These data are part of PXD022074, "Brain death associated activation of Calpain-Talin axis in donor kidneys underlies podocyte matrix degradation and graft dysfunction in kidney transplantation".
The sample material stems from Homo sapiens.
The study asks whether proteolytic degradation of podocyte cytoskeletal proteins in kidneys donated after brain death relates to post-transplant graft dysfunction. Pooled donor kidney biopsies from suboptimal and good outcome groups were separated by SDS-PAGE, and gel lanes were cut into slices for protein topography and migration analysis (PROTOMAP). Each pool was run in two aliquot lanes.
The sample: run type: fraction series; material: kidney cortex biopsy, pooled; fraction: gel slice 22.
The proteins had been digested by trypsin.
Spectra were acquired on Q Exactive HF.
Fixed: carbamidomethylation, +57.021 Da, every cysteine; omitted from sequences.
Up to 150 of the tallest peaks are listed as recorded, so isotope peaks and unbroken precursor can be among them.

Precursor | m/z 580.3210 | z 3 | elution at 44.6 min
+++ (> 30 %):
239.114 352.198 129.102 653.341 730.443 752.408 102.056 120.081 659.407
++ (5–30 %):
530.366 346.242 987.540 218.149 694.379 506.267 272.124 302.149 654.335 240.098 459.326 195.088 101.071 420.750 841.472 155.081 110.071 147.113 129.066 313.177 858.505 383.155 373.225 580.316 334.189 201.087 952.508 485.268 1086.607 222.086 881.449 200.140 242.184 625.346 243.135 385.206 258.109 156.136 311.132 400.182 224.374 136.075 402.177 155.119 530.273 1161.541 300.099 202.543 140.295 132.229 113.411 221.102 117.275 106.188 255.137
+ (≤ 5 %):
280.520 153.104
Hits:
- THLPGFVEQAEALKAK [0.99]
Modified residues: none | Monoisotopic mass: 1737.9414 Da | Explained intensity: 84% | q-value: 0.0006 | From protein: Peroxiredoxin-5, mitochondrial (PRDX5, P30044) | Protein positions: 103-118 | Organism: Homo sapiens | Stretches of unproven order: T1-H2, P4-G5
Fragment annotation:
101.071 → imm(Q)
102.056 → imm(E)
110.071 → imm(H)
120.081 → imm(F)
129.102 → y1-18
147.113 → y1
155.081 → internal-PG
200.140 → y2-18
201.087 → internal-AE
218.149 → y2
221.102 → b2-18
239.114 → b2
240.098 → internal-EQ-18
242.184 → internal-LK
258.109 → internal-EQ
272.124 → internal-AEA
302.149 → internal-PGF
334.189 → b3-18
346.242 → y3
352.198 → b3
385.206 → internal-AEAL
400.182 → internal-QAEA
420.750 → y8-18^2
459.326 → y4
485.268 → y9-18^2
506.267 → b5
530.366 → y5
580.316 → p^3
625.346 → a6
653.341 → b6
659.407 → y6
694.379 → y13^2
730.443 → y7
752.408 → b7
841.472 → y8-17
858.505 → y8
881.449 → b8
987.540 → y9
1086.607 → y10